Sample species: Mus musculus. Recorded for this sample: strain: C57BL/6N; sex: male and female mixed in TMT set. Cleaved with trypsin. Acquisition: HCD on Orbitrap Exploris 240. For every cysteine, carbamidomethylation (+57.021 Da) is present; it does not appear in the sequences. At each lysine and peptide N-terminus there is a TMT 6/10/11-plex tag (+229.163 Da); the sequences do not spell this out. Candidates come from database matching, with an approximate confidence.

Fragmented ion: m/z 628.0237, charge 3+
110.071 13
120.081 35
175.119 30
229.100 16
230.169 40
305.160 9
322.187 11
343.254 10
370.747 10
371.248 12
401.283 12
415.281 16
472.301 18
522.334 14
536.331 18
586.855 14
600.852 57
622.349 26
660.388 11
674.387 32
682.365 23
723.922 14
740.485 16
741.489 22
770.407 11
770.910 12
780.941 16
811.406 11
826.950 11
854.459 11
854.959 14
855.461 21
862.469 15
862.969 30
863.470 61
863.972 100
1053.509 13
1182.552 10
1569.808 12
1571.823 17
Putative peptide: LKENQEFVNFR
Probability correct: 99%
Error: -1.1 ppm; Intensity explained: 49%; Bonds covered: 10 of 10; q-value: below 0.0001; Protein: Protein NipSnap homolog 2 (Nipsnap2, O55126); Species: Mus musculus; Measured neutral mass: 1881.049 Da
Matched peaks:
120.081	Imm-F
175.119	y_1
230.169	whole tag
305.160	y_2-NH3
322.187	y_2
343.254	b_1
415.281	b_3^2+
472.301	b_4^2+
536.331	b_5^2+
600.852	b_6^2+
622.349	prec-NH3^3+
674.387	b_7^2+
682.365	y_5
723.922	b_8^2+
770.407	y_10^2+
770.910	y_10^2+ isotope
780.941	b_9^2+
811.406	y_6
1053.509	y_8
1182.552	y_9